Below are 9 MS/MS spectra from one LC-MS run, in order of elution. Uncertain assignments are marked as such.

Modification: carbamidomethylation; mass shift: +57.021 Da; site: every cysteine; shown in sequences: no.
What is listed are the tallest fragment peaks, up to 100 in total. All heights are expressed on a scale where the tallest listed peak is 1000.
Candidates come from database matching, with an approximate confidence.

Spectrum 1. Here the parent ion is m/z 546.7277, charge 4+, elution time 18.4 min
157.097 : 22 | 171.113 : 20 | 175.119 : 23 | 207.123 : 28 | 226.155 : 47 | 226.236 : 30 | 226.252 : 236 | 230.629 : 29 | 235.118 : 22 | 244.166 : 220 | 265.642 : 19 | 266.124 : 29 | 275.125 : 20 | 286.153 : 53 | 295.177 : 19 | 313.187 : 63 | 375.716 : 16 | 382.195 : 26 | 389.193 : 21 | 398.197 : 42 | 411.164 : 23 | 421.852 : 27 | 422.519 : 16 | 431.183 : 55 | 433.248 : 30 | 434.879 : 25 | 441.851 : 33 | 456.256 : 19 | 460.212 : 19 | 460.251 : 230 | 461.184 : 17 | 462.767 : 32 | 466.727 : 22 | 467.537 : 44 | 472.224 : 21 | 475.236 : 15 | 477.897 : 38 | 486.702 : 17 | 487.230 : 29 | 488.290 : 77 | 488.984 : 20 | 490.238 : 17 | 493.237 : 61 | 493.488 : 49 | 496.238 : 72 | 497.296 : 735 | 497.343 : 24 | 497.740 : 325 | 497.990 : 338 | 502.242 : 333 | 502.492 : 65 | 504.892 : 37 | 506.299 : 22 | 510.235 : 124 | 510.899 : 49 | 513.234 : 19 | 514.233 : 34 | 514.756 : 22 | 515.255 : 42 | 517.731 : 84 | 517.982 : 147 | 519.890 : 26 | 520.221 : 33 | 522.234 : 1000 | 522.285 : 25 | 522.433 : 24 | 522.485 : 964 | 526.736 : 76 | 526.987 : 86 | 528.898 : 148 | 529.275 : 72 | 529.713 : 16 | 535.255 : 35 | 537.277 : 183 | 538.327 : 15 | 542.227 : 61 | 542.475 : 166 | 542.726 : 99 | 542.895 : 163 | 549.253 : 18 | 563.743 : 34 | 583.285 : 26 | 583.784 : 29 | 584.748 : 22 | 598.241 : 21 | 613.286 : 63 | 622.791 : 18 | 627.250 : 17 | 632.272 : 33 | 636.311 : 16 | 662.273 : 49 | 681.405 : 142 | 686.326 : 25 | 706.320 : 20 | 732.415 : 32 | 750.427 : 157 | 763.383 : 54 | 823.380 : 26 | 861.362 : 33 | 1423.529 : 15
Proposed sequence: REFS[Phospho]PSHHHQPHS[Phospho]PSTR (0.95) / REFSPS[Phospho]HHHQPHS[Phospho]PSTR (0.05)
Too few site-determining ions to place the modification firmly.
Annotation (top candidate): {"y1": 175.119, "y4++": 230.629, "b2": 286.153, "y7-H3PO4++": 382.195, "y10+++": 421.852, "y7++": 431.183, "b10+++": 441.851, "y4": 460.251, "b7++": 461.184, "y11+++": 467.537, "y8-NH3++": 486.702, "b4-H3PO4": 502.242, "y9-H3PO4++": 514.756, "b12+++": 519.890, "b12+++ iso1": 520.221, "parent-H3PO4++++": 522.234, "parent-H3PO4++++ iso1": 522.485, "y13+++": 528.898, "y5-H3PO4": 529.275, "b8++": 529.713, "parent-H2O++++": 542.227, "parent-NH3++++": 542.475, "parent-NH3++++ iso1": 542.726, "b9-H3PO4++": 549.253, "y9++": 563.743, "y10-H3PO4++": 583.285, "y10-H3PO4++ iso1": 583.784, "b9++": 598.241, "b10-H3PO4++": 613.286, "y5": 627.250, "y10++": 632.272, "b10++": 662.273, "b6-H3PO4": 686.326, "y7-H3PO4": 763.383, "b7-H3PO4": 823.380, "y7": 861.362}

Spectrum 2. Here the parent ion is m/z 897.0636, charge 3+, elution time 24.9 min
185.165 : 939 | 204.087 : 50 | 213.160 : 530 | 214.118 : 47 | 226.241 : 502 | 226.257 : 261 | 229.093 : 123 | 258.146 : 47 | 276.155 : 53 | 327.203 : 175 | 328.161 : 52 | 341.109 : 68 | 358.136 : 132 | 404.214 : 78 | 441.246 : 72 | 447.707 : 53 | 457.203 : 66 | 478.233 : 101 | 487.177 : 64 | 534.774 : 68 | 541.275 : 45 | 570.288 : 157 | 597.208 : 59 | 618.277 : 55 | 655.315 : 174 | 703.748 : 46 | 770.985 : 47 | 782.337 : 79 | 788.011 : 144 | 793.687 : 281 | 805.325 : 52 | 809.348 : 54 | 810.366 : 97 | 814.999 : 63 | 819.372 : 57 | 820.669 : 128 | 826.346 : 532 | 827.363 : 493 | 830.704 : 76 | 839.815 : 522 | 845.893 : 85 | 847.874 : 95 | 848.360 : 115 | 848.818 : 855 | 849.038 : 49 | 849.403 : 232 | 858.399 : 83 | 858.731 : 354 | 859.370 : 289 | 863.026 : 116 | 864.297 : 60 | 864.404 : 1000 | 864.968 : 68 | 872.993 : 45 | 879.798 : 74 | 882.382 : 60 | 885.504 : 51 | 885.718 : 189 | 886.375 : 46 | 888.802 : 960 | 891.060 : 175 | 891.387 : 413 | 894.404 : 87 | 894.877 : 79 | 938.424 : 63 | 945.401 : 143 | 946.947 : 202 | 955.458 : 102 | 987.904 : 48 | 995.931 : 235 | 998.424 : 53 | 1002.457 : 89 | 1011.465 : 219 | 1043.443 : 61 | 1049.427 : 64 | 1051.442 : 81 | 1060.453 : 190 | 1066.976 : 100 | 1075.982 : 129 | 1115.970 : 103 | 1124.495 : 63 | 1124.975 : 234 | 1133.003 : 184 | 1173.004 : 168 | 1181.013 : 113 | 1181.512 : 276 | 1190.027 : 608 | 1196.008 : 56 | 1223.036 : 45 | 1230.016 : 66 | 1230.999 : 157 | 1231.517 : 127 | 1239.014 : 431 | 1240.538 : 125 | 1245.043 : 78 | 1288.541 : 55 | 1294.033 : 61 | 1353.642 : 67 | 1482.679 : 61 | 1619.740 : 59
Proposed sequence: IVNNEETTAHESES[Phospho]LKGDNHQEK (0.80) / IVNNEETTAHES[Phospho]ESLKGDNHQEK (0.20)
Too few site-determining ions to place the modification firmly.
Annotation (top candidate): {"a2": 185.165, "b2": 213.160, "internal VN": 214.118, "internal NN": 229.093, "y2-H2O": 258.146, "y2": 276.155, "b3": 327.203, "y5++": 328.161, "internal NNE": 358.136, "y3": 404.214, "b4": 441.246, "internal VNNE": 457.203, "y8++": 478.233, "internal NNEE": 487.177, "y9++": 534.774, "y4": 541.275, "b5": 570.288, "y10++": 618.277, "y5": 655.315, "y7-H2O": 809.348, "y14-H3PO4++": 810.366, "y21+++": 826.346, "y7": 827.363, "y15-H3PO4++": 845.893, "y22+++": 859.370, "parent-H3PO4+++": 864.404, "y15-NH3++": 886.375, "parent-H2O+++": 891.060, "parent-NH3+++": 891.387, "y15++": 894.877, "y8-NH3": 938.424, "y16++": 945.401, "y17-H3PO4++": 946.947, "y8": 955.458, "y17++": 995.931, "y18-H3PO4++": 1011.465, "y18-H2O++": 1051.442, "y18++": 1060.453, "y19-H3PO4++": 1075.982, "y19-H2O++": 1115.970, "y19++": 1124.975, "y20-H3PO4++": 1133.003, "y21-H3PO4++": 1190.027, "y21-H2O++": 1230.016, "y21++": 1239.014, "y22++": 1288.541, "y12-H3PO4": 1353.642, "y13-H3PO4": 1482.679, "y14-H3PO4": 1619.740}

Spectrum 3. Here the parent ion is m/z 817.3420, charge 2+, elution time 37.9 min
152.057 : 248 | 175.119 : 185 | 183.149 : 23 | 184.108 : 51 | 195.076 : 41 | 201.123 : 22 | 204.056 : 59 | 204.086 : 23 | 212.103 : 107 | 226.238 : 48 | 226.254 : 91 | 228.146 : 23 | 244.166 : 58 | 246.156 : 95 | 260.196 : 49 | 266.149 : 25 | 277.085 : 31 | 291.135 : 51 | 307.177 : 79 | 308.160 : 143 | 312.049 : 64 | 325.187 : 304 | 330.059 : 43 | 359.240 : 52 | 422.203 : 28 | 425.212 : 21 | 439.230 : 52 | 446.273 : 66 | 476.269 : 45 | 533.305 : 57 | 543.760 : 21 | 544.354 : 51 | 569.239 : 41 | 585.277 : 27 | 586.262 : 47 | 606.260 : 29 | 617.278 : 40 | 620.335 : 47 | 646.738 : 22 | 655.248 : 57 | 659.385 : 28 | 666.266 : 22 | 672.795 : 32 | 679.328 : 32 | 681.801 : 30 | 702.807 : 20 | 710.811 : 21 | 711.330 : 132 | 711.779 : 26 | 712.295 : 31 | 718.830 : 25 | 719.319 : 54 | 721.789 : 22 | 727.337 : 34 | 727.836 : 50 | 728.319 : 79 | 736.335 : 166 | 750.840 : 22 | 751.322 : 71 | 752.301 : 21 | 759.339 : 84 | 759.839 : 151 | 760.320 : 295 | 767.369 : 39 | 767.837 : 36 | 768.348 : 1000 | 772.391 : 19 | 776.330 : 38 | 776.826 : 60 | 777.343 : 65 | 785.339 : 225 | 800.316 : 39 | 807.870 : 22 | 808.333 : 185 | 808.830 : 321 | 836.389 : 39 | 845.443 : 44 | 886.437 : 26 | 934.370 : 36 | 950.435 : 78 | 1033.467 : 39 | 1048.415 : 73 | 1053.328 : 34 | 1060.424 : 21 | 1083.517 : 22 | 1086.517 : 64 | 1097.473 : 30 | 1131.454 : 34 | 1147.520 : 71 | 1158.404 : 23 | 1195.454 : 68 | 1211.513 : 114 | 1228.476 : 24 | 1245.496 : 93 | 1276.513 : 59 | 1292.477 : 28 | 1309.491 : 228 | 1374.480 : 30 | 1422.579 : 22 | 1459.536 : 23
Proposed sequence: NPINM[Oxidation]NS[Phospho]M[Oxidation]SSSLAR (0.99)
Annotation: {"y1": 175.119, "a2": 184.108, "b2-NH3": 195.076, "internal SL": 201.123, "b2": 212.103, "y2-H2O": 228.146, "y2": 246.156, "b3-H2O": 307.177, "b3-NH3": 308.160, "b3": 325.187, "y3": 359.240, "b4-NH3": 422.203, "b4": 439.230, "y4": 446.273, "y5": 533.305, "b5-NH3": 569.239, "b5": 586.262, "y11-H3PO4++": 606.260, "y6": 620.335, "y11-NH3++": 646.738, "y11++": 655.248, "y13-H3PO4++": 711.330, "y13-CH4SO++": 728.319, "y13-H2O++": 751.322, "y13++": 760.320, "y7": 767.369, "parent-H3PO4++": 768.348, "parent-CH4SO++": 785.339, "parent-H2O++": 808.333, "parent-NH3++": 808.830, "y8-H3PO4": 836.389, "y8": 934.370, "y9-H3PO4": 950.435, "y9": 1048.415, "y10-H3PO4": 1097.473, "y10-CH4SO": 1131.454, "y10": 1195.454, "y11-H3PO4": 1211.513, "y11-CH4SO": 1245.496, "y11-NH3": 1292.477, "y11": 1309.491, "y12": 1422.579}

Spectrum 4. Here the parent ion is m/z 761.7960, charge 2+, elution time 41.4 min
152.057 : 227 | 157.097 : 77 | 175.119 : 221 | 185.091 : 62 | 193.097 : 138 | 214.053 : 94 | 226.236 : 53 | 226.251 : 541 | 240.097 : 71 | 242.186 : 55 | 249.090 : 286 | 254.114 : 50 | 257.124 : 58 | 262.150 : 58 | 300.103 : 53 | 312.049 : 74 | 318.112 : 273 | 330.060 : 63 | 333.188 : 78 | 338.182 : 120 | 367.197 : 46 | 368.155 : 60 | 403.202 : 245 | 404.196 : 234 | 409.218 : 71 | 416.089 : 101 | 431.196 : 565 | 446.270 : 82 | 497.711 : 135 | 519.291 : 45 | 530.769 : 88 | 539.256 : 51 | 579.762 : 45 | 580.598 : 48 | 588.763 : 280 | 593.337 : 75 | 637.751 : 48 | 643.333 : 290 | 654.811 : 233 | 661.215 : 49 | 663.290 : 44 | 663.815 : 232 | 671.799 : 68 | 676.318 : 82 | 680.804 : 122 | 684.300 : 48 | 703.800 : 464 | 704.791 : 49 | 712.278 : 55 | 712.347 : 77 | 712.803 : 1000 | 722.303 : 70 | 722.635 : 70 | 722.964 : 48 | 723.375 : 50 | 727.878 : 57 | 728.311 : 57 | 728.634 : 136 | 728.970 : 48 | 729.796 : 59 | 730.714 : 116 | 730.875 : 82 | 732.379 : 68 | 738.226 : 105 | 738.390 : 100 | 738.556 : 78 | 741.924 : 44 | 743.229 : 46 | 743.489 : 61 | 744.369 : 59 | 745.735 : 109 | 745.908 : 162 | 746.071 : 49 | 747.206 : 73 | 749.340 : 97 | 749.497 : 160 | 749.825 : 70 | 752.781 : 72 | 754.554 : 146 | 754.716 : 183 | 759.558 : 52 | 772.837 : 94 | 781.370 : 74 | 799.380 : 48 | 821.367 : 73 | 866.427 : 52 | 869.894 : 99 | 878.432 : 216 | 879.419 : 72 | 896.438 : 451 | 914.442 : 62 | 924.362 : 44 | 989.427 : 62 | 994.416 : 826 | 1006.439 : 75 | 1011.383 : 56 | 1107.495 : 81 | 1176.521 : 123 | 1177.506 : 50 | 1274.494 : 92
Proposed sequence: TM[Oxidation]S[Phospho]LPSS[Phospho]PHAYR (0.95)
Annotation: {"y1": 175.119, "b2-CH4SO": 185.091, "b2": 249.090, "b3-H3PO4": 318.112, "y2": 338.182, "y3": 409.218, "b3": 416.089, "b4-H3PO4": 431.196, "y8++": 497.711, "y10-H3PO4++": 588.763, "y10++": 637.751, "y5": 643.333, "y6-H3PO4": 712.347, "parent-H3PO4++": 712.803, "parent-CH4SO++": 729.796, "parent-H2O++": 752.781, "y7-H3PO4": 799.380, "y8-H3PO4": 896.438, "y8": 994.416, "y9": 1107.495, "y10-H3PO4": 1176.521, "y10": 1274.494}

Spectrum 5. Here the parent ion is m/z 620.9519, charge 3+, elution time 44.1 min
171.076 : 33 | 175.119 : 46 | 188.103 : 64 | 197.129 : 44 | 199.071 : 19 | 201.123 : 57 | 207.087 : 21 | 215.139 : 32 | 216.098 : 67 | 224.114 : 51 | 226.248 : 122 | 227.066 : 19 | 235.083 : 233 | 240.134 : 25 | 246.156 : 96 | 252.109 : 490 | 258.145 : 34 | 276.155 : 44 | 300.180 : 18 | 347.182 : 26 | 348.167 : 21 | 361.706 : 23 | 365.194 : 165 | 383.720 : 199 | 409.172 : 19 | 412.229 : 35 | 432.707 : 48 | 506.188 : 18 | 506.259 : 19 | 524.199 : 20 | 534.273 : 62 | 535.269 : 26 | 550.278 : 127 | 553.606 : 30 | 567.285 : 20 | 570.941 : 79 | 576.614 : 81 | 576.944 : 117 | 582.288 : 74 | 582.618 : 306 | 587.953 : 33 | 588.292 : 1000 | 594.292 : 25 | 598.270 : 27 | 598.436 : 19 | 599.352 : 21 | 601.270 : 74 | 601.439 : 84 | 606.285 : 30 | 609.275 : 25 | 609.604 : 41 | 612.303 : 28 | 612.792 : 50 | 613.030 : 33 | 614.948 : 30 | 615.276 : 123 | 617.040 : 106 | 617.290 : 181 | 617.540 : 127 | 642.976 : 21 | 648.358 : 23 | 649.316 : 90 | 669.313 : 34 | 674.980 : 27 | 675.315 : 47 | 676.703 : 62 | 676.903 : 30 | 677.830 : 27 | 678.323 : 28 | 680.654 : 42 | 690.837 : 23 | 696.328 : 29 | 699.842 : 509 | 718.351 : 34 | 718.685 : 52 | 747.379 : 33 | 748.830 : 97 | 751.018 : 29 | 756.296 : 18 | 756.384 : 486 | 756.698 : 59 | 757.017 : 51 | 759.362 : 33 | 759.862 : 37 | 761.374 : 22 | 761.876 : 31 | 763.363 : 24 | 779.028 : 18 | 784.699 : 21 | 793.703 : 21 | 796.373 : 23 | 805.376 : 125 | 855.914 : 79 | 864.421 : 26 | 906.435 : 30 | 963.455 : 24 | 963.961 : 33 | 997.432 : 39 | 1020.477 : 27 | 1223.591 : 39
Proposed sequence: NHITTEWDTPRPS[Phospho]AR (0.90) / NHITTEWDT[Phospho]PRPSAR (0.10)
Too few site-determining ions to place the modification firmly.
Annotation (top candidate): {"y1": 175.119, "internal IT-H2O": 197.129, "internal IT": 215.139, "a2": 224.114, "b2-NH3": 235.083, "y2": 246.156, "b2": 252.109, "b3-H2O": 347.182, "b3-NH3": 348.167, "b3": 365.194, "y7-H3PO4++": 383.720, "y4-H3PO4": 412.229, "y7++": 432.707, "y9-H3PO4++": 534.273, "b5": 567.285, "parent-H3PO4+++": 588.292, "b10++": 598.270, "parent-H2O+++": 614.948, "parent-NH3+++": 615.276, "y11-H3PO4++": 649.316, "b6-H2O": 678.323, "b6": 696.328, "y12-H3PO4++": 699.842, "y12++": 748.830, "y13-H3PO4++": 756.384, "b13-H3PO4++": 759.362, "b13-H3PO4++ iso1": 759.862, "y6": 763.363, "y13-H2O++": 796.373, "y13++": 805.376, "y7": 864.421, "b8": 997.432}

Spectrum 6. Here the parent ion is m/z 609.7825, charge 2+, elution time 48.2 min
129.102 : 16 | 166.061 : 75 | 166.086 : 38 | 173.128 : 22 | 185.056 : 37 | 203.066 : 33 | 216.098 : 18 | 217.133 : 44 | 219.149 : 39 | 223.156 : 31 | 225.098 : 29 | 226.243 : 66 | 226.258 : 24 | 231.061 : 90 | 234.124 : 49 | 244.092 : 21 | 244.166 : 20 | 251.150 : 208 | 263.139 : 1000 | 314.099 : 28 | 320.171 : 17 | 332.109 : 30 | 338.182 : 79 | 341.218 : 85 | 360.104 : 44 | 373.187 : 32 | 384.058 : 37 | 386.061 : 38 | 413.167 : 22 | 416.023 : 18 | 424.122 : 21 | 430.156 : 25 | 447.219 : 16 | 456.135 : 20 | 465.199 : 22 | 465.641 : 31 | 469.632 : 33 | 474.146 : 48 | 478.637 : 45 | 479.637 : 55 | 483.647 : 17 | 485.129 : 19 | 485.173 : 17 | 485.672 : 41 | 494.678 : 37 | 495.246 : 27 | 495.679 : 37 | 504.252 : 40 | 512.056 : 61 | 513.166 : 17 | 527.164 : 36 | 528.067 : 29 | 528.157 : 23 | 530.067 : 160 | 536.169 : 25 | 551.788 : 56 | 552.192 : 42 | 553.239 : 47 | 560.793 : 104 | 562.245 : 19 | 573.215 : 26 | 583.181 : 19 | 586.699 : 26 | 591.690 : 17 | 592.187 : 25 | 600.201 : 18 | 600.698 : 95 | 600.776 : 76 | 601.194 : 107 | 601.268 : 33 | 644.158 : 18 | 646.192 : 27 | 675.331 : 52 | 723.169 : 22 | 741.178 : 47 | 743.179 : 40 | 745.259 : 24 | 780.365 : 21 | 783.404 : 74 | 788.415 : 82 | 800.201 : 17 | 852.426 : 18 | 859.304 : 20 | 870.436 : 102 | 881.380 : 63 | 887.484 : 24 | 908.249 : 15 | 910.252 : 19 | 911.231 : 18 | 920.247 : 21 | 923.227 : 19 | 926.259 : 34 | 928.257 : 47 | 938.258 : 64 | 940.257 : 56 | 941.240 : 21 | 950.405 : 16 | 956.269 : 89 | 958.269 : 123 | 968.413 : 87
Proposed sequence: IHSPFES[Phospho]PPK (0.99)
Annotation: {"y1-H2O": 129.102, "a2": 223.156, "y2": 244.166, "b2": 251.150, "b3-H2O": 320.171, "b3": 338.182, "y3": 341.218, "y9-H3PO4++": 504.252, "y9++": 553.239, "parent-H3PO4++": 560.793, "parent-H2O++": 600.776, "parent-NH3++": 601.268, "b7-H3PO4": 780.365, "y7-H3PO4": 783.404, "y8-H3PO4": 870.436, "y7": 881.380, "y8-H2O": 950.405, "y8": 968.413}

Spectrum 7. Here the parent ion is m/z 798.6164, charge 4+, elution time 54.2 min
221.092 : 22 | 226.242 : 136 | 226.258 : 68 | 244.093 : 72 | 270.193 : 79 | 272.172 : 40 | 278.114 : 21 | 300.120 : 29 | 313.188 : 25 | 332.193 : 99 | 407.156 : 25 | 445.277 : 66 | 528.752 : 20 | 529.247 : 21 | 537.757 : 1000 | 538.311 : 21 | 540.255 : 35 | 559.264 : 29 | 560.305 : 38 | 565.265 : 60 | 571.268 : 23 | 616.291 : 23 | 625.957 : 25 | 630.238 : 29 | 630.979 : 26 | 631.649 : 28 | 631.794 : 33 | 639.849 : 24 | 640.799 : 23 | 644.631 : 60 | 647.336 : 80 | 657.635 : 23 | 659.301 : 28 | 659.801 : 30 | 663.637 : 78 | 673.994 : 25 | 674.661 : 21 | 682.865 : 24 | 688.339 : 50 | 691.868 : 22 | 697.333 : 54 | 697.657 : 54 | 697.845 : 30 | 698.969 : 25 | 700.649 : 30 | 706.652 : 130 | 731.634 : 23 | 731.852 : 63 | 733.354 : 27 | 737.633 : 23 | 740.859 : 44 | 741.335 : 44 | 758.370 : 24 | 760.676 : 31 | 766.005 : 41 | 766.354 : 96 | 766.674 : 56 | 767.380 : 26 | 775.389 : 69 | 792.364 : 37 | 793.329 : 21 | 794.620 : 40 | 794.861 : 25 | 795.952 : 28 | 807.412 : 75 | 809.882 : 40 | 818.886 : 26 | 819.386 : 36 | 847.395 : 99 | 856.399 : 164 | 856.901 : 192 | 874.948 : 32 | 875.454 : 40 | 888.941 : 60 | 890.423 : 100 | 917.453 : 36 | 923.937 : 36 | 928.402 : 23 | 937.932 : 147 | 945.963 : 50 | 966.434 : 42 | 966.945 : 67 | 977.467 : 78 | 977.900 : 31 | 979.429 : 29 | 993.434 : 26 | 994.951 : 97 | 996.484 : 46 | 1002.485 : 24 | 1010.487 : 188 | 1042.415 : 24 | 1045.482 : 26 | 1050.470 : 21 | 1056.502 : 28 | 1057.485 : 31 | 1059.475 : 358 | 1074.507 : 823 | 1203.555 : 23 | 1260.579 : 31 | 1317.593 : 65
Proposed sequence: RLPSQHHLS[Phospho]GSLSSSGYGGEPSDQSDIGGAK (0.45) / RLPSQHHLSGS[Phospho]LSSSGYGGEPSDQSDIGGAK (0.30) / RLPS[Phospho]QHHLSGSLSSSGYGGEPSDQSDIGGAK (0.20)
Too few site-determining ions to place the modification firmly.
Annotation (top candidate): {"internal GY": 221.092, "internal DQ": 244.093, "b2": 270.193, "internal GYG": 278.114, "internal PSD": 300.120, "y4": 332.193, "internal YGGE": 407.156, "y5": 445.277, "y11-H2O++": 528.752, "y11-NH3++": 529.247, "y11++": 537.757, "y6": 560.305, "b16+++": 571.268, "internal PSDQSD": 630.238, "b11-H2O++": 631.794, "b11++": 640.799, "b18+++": 644.631, "y7": 647.336, "y14++": 659.301, "y14++ iso1": 659.801, "b19+++": 663.637, "b12-H2O++": 688.339, "b13-H3PO4++": 691.868, "b20+++": 706.652, "b13-H2O++": 731.852, "b13++": 740.859, "y8-NH3": 758.370, "y8": 775.389, "b16-H3PO4++": 807.412, "b15-H2O++": 818.886, "b15-H2O++ iso1": 819.386, "b16-H2O++": 847.395, "b16++": 856.399, "b16++ iso1": 856.901, "b17-H3PO4++": 888.941, "y9": 890.423, "b18-H3PO4++": 917.453, "b17++": 937.932, "b19-H3PO4++": 945.963, "b18++": 966.434, "b19++": 994.951, "b20-H3PO4++": 1010.487, "b20-H2O++": 1050.470, "y11-H2O": 1056.502, "y11-NH3": 1057.485, "b20++": 1059.475, "y11": 1074.507, "y12": 1203.555, "y13": 1260.579, "y14": 1317.593}

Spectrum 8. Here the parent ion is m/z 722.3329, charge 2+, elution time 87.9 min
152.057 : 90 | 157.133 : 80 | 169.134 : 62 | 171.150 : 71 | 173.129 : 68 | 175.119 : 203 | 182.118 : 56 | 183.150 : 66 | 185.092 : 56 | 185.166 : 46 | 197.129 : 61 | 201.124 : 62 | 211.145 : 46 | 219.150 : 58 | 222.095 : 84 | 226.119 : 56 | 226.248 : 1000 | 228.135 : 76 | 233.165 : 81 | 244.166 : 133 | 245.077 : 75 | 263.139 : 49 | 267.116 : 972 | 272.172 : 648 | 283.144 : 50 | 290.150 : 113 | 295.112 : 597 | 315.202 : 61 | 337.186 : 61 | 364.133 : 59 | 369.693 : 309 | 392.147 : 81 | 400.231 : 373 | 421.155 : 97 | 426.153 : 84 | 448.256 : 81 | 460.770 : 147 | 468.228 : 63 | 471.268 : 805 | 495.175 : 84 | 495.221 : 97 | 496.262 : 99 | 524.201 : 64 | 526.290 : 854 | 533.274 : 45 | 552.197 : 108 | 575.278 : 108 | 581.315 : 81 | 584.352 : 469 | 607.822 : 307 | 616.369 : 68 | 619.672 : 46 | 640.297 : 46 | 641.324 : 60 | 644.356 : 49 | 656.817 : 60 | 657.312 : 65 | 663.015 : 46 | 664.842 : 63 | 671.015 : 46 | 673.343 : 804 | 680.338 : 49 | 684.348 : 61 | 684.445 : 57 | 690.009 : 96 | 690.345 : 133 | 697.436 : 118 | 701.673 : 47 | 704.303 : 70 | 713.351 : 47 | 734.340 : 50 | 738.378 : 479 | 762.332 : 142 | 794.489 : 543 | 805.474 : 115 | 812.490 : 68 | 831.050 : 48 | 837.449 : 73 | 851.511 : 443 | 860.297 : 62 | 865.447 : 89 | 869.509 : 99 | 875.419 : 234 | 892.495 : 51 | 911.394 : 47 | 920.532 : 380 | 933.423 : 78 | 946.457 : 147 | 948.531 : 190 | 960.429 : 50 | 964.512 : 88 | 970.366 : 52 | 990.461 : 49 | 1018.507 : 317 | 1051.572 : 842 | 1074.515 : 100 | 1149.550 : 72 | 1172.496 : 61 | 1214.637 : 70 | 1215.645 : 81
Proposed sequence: MYMS[Phospho]GPLLAQPR (0.99)
Annotation: {"y1": 175.119, "internal PL-CO": 183.150, "internal PL": 211.145, "internal QP": 226.119, "a2": 267.116, "y2": 272.172, "b2": 295.112, "y3": 400.231, "b3": 426.153, "y9-H3PO4++": 460.770, "y4": 471.268, "b4-H3PO4": 495.175, "y10-H3PO4++": 526.290, "b5-H3PO4": 552.197, "y10++": 575.278, "y5": 584.352, "y11-H3PO4++": 607.822, "y11++": 656.817, "y11++ iso1": 657.312, "parent-H3PO4++": 673.343, "y6": 697.436, "b7-H3PO4": 762.332, "y7": 794.489, "y8": 851.511, "b8-H3PO4": 875.419, "y9-H3PO4": 920.532, "b9-H3PO4": 946.457, "y9": 1018.507, "y10-H3PO4": 1051.572, "b10-H3PO4": 1074.515, "y10": 1149.550, "b10": 1172.496, "y11-H3PO4": 1214.637, "y11-H3PO4 iso1": 1215.645}

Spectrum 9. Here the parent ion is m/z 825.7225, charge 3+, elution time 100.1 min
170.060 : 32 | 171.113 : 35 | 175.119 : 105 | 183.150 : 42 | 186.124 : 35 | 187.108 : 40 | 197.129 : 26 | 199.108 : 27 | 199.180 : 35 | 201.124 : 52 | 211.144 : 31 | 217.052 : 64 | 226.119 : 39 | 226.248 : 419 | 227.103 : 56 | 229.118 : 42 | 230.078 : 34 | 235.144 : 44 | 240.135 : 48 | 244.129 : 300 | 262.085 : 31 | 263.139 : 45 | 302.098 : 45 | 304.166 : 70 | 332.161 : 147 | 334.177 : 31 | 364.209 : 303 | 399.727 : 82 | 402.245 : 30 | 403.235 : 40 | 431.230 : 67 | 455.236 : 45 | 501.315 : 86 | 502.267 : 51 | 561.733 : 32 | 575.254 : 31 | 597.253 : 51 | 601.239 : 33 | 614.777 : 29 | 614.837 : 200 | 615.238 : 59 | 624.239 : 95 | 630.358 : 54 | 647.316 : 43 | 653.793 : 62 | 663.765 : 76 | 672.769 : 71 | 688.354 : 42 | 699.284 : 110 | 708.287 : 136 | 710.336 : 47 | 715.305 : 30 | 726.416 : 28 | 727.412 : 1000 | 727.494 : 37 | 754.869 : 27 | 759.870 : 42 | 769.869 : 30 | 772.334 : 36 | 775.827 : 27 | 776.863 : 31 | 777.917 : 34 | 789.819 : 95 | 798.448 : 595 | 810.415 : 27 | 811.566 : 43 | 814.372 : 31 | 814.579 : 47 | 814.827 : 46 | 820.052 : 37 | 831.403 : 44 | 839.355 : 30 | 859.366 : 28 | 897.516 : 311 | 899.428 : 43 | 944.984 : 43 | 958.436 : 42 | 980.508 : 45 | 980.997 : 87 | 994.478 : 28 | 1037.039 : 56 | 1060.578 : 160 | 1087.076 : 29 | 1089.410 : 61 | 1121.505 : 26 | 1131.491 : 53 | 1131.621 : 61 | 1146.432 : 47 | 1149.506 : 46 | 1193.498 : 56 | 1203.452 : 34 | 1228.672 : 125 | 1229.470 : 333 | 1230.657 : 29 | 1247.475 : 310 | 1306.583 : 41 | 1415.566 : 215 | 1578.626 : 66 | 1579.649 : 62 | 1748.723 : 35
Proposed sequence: [Gln->pyro-Glu]-QDGLLHT[Phospho]TCGTPAYVAPEVINR (0.70) / [Gln->pyro-Glu]-QDGLLHTT[Phospho]CGTPAYVAPEVINR (0.30)
Too few site-determining ions to place the modification firmly.
Annotation (top candidate): {"internal GL": 171.113, "y1": 175.119, "internal TP": 199.108, "internal EV-CO": 201.124, "internal PE": 227.103, "internal EV": 229.118, "internal YV-CO": 235.144, "internal TC": 262.085, "internal YV": 263.139, "internal PAY": 332.161, "internal AYV": 334.177, "y6++": 364.209, "y7++": 399.727, "y3": 402.245, "internal PAYV": 431.230, "y4": 501.315, "internal PAYVA": 502.267, "b11-H3PO4++": 575.254, "y11++": 614.837, "b11-H2O++": 615.238, "b11++": 624.239, "y5": 630.358, "b6": 647.316, "b12-H2O++": 663.765, "b12++": 672.769, "b13-H2O++": 699.284, "b13++": 708.287, "y6": 727.412, "b14++": 789.819, "y7": 798.448, "b8-H3PO4": 831.403, "b15++": 839.355, "y8": 897.516, "y9": 1060.578, "b9": 1089.410, "y10": 1131.621, "b10": 1146.432, "b11-H3PO4": 1149.506, "y11": 1228.672, "b11-H2O": 1229.470, "b11": 1247.475, "b13": 1415.566, "b14": 1578.626, "b16": 1748.723}

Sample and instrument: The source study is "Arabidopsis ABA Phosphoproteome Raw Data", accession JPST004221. The sample derives from Arabidopsis thaliana. Sample conditions: strain: Col-0; genotype: wild type; material: shoot; treatment: abscisic acid (ABA); dose: 50 µM; time: 90 min; extract: phosphopeptide enrichment (HAMMOC). Enzymatic digestion was performed using trypsin. Fragmentation: HCD; instrument: Q Exactive.